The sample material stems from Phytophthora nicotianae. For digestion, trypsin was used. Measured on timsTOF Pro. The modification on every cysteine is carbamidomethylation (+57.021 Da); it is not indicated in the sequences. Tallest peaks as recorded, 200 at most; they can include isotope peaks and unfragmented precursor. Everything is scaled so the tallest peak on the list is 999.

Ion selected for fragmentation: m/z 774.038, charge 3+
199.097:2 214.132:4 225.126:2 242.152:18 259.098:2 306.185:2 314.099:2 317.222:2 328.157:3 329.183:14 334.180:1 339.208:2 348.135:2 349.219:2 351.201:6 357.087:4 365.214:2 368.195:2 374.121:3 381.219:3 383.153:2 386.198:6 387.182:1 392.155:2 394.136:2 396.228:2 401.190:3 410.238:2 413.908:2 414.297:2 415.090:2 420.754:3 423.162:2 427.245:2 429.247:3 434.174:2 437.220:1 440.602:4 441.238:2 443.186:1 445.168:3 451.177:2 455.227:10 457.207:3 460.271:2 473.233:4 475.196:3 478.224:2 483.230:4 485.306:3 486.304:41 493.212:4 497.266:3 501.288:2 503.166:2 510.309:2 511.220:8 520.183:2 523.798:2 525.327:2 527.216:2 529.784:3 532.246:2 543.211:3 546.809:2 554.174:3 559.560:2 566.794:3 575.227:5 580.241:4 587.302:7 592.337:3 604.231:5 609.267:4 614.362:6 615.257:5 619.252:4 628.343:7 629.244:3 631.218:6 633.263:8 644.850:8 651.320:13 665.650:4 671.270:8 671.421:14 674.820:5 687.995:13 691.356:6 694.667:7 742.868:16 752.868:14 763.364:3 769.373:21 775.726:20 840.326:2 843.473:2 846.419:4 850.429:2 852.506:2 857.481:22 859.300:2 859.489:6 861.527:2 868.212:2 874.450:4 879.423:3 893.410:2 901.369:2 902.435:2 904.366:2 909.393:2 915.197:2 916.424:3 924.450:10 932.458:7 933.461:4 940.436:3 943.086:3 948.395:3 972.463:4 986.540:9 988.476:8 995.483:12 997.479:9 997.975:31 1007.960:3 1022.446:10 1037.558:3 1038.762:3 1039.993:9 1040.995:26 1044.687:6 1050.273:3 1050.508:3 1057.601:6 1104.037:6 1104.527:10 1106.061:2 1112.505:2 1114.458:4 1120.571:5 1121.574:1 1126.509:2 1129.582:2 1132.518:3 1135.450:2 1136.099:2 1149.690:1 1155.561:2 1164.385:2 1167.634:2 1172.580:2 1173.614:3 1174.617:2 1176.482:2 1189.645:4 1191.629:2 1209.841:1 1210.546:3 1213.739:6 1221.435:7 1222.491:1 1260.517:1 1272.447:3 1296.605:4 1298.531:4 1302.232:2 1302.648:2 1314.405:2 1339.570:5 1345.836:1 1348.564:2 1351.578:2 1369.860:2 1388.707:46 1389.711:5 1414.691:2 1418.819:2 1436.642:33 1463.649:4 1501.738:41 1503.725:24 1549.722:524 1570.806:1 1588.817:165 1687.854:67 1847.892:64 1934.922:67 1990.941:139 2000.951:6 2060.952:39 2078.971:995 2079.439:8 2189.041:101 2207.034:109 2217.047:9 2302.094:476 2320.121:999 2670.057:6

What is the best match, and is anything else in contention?
LQSGSCVSLSEDAEGEGKPTLR (secure, 99%)

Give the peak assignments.
2320.121 [prec]; 2078.971 [y20]; 2207.034 [y21]; 2189.041 [y21-18]; 1934.922 [y18]; 1687.854 [y16]; 1847.892 [y17]; 486.304 [y4]; 1501.738 [y14]; 2060.952 [y20-18]; 857.481 [y8]; 242.152 [b2]; 742.868 [y14-17(2+)]; 671.421 [y6]; 329.183 [b3]; 651.320 [y12(2+)]; 924.450 [y17(2+)]; 455.227 [b5-18]; 986.540 [y9]; 1039.993 [y20(2+)]; 633.263 [b6]; 932.458 [b9]; 386.198 [b4]; 615.257 [b6-18]; 1463.649 [b14]; 933.461 [b9 13C]; 473.233 [b5]; 1007.960 [b20-18(2+)]; 429.247 [y8(2+)]; 368.195 [b4-18]; 1172.580 [y11]; 434.174 [SCVS internal]; 909.393 [b18-17(2+)]; 1155.561 [y11-17]; 225.126 [b2-17]

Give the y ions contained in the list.
y4, y6, y8, y9, y11, y12, y14, y16, y17, y18, y20 and y21.

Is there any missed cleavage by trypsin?
The peptide contains none.

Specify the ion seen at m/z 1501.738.
m/z 1501.738 represents y14, namely the last 14 residues (LSEDAEGEGKPTLR), charge 1+.

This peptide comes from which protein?
Radial spoke head protein 4 A (AM587_10014314, W2KSV1), residues 404 to 425 (other genes whose proteins hold it: 1).